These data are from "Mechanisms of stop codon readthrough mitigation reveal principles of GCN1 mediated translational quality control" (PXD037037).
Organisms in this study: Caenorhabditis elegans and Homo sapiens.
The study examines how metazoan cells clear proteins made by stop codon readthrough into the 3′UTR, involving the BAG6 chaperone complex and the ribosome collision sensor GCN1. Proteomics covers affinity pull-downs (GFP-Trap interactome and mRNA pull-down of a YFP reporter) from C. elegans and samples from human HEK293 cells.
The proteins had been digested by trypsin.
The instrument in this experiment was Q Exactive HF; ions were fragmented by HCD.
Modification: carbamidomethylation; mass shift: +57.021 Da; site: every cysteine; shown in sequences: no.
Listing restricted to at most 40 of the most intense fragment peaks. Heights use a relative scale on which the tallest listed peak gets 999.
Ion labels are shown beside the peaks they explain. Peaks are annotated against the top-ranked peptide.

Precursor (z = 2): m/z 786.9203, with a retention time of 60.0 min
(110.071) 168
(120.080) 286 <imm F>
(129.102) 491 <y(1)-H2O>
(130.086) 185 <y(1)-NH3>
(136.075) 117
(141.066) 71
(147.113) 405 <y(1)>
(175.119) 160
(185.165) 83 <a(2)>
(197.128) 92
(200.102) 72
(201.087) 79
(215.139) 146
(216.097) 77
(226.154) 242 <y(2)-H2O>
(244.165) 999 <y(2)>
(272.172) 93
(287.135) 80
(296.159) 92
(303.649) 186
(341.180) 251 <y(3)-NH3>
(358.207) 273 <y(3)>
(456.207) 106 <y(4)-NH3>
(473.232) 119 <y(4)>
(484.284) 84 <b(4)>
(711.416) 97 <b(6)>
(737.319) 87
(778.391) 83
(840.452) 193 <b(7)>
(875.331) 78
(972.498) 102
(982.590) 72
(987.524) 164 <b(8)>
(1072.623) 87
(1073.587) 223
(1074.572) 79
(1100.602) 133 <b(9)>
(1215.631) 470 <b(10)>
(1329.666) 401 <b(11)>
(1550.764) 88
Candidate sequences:
  IVRDVQEFIDNPK	0.99
Formula: C70H113N19O22
Theoretical neutral mass: 1571.8308 Da
Precursor error: -3.0 ppm
Bonds covered: 8 of 12
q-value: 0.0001
Taxon: Homo sapiens
Neutral mass: 1571.826 Da
Order not fixed by the main ion series: I1-D4, V5-Q6